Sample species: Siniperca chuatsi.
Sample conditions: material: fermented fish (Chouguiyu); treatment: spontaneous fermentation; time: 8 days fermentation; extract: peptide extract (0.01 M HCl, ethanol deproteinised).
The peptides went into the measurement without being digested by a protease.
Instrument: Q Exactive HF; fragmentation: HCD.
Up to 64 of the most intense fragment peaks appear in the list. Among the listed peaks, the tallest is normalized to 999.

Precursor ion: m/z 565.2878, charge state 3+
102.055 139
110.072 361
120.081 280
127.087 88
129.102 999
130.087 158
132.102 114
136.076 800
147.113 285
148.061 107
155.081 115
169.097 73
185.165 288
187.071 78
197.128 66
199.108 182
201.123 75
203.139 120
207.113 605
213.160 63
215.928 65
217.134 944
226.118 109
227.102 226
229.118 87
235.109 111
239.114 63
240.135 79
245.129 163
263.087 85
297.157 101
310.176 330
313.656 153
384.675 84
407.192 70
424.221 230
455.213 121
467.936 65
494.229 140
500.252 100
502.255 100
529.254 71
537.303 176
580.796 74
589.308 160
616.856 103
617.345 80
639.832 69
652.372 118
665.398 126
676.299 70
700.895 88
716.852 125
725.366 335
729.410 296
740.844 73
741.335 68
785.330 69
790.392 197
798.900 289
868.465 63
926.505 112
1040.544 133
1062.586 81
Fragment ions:
  147.11 y1
  310.18 y2
  424.22 y3
  537.30 y4
  665.40 y5
  926.51 y7
  1040.54 y8
  589.31 y9 2+
  639.83 y10 2+
  725.37 y12 2+
  798.90 y13 2+
  245.13 b2
  384.68 b7 2+
  129.10 y1-H2O
  130.09 y1-NH3
  407.19 y3-NH3
  580.80 y9-NH3 2+
  716.85 y12-NH3 2+
  790.39 y13-NH3 2+
  217.13 a2
  239.11 internal TH
  110.07 imm H
  120.08 imm F
  136.08 imm Y
Interpretation: PFGNTHNNFKLNYK
Posterior probability: 0.99
Precursor error: +2.6 ppm; Matched intensity: 58%; Backbone bonds with an ion: 11 of 13; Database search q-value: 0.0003; Order not fixed by the main ion series: G3-N4, N8-F9